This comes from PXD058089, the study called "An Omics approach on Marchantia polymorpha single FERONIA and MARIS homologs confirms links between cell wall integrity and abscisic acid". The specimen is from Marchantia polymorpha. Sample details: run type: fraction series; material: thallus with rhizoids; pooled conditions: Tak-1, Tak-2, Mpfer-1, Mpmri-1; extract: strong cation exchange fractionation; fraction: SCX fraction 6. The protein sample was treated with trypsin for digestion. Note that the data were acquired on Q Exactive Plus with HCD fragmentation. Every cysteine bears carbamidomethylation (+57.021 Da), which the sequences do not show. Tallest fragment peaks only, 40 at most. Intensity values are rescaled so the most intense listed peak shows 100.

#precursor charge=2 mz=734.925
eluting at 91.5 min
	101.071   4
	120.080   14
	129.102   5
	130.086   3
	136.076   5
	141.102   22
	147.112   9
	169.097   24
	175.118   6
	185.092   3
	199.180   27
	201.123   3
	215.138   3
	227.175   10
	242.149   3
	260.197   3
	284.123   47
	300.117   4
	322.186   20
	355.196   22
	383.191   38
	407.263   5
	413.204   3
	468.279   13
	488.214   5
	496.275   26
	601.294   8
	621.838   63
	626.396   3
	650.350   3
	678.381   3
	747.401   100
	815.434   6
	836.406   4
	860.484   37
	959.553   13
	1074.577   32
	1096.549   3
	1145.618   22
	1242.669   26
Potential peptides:
1. LLPADVLPQDFLK | firm
PTMs: none
Calculated mass: 1467.8337 Da
Intensity explained: 85%
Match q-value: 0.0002
Measured neutral mass: 1467.835 Da
Order not shown by the fragments: Q9-D10
Peak identities:
747.401  y6
621.838  y11++
284.123  internal PAD
383.191  internal PADV
860.484  y7
1074.577  y9
199.180  a2
1242.669  y11
496.275  internal PADVL
169.097  internal PA
141.102  internal PA-CO
1145.618  y10
120.080  imm. F
959.553  y8
227.175  b2
147.112  y1
601.294  internal PQDFL
129.102  y1-H2O
407.263  y3
488.214  internal PQDF
101.071  imm. Q
260.197  y2
130.086  y1-NH3
650.350  y5
678.381  y12++